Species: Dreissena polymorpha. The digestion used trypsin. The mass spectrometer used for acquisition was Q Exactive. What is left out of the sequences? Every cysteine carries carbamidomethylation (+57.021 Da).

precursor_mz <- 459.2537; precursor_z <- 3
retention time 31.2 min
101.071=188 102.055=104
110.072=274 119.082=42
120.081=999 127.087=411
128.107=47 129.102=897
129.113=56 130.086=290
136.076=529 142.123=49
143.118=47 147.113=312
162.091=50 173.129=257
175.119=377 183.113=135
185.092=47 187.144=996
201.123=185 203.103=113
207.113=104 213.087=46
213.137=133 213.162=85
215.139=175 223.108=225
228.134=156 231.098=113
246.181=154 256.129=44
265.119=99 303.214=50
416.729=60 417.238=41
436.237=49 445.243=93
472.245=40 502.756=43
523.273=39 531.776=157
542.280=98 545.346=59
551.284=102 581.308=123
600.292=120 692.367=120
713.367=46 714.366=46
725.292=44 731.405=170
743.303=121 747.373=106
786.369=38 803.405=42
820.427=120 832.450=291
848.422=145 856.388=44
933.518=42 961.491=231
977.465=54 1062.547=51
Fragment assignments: 175.119 y1 +R, 417.238 y3 +IE, 545.346 y4 +K, 731.405 y6 +GE, 832.450 y7 +T, 416.729 y7++, 961.491 y8 +E, 1062.547 y9 +T, 531.776 y9++, 581.308 y10++ +V, 215.139 b2 +TI, 714.366 y6-NH3, 472.245 y8-H2O++, 187.144 a2, 102.055 immonium E, 129.113 immonium R
Possible peptides:
1. TIVTETGEKIER	high, 99%
Modified residues: none | Formula: C58H102N16O22 | Calculated mass: 1374.7355 Da | Precursor mass error: +2.8 ppm | Share of listed intensity explained: 28% | Bonds covered: 8 of 11 | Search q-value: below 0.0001 | From protein: Small ribosomal subunit protein eS1 (DPMN_115966, A0A9D4KNV9) | Organism: Dreissena polymorpha